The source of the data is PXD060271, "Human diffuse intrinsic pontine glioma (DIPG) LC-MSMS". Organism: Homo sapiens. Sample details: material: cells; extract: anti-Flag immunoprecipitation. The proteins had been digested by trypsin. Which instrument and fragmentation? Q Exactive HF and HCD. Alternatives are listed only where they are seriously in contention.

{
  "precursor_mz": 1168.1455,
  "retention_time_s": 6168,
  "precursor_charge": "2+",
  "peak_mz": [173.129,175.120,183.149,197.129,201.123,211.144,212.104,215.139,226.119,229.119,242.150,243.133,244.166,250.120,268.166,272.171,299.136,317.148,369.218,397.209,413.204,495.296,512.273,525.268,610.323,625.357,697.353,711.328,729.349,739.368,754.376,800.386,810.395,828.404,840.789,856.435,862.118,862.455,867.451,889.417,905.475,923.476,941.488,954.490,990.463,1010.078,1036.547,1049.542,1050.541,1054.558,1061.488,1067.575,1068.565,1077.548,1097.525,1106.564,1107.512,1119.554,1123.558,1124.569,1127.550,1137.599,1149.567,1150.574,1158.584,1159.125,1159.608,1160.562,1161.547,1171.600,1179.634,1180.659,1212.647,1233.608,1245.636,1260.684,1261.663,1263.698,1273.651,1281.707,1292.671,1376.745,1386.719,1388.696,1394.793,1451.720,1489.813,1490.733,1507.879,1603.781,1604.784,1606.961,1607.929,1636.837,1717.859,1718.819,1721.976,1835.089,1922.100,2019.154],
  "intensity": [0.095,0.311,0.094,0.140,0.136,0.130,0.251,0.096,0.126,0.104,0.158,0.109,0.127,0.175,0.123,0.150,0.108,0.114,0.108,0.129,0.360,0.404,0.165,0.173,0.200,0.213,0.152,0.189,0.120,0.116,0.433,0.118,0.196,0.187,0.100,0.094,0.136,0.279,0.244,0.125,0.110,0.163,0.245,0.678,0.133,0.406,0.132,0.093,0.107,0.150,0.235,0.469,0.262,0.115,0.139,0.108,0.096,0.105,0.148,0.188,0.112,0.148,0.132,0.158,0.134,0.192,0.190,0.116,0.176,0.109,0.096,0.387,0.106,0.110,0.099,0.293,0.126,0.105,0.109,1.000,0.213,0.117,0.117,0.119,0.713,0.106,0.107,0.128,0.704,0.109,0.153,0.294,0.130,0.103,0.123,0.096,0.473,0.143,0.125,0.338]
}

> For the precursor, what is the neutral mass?
Applying (m/z − 1.00728) × 2 yields 2334.276 Da.

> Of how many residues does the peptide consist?
The peptide is 23 residues long.

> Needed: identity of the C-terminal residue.
K = lysine.

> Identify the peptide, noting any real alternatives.
ASASPSLDVLITLLSLGSN[Deamidated]GYKK [secure]

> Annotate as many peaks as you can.
int. SL-CO = 173.129, int. IT-H2O = 197.129, int. SL = 201.123, b3-H2O = 212.104, int. IT = 215.139, int. LD = 229.119, b4-H2O = 299.136, b4 = 317.148, int. PSLD = 413.204, y4 = 495.296, int. PSLDV = 512.273, y5 = 610.323, int. PSLDVL = 625.357, y6 = 697.353, b8-H2O = 711.328, b8 = 729.349, y7 = 754.376, b9-H2O = 810.395, b9 = 828.404, y8 = 867.451, b10-H2O = 923.476, b10 = 941.488, y9 = 954.490, y19++ = 1010.078, y10-NH3 = 1050.541, y10 = 1067.575, b12-H2O = 1137.599, precursor-H2O++ = 1159.125, precursor-NH3++ = 1159.608, y11 = 1180.659, y12-H2O = 1263.698, y12 = 1281.707, y13 = 1394.793, y14 = 1507.879, y15 = 1606.961, y16 = 1721.976, y18 = 1922.100, y19 = 2019.154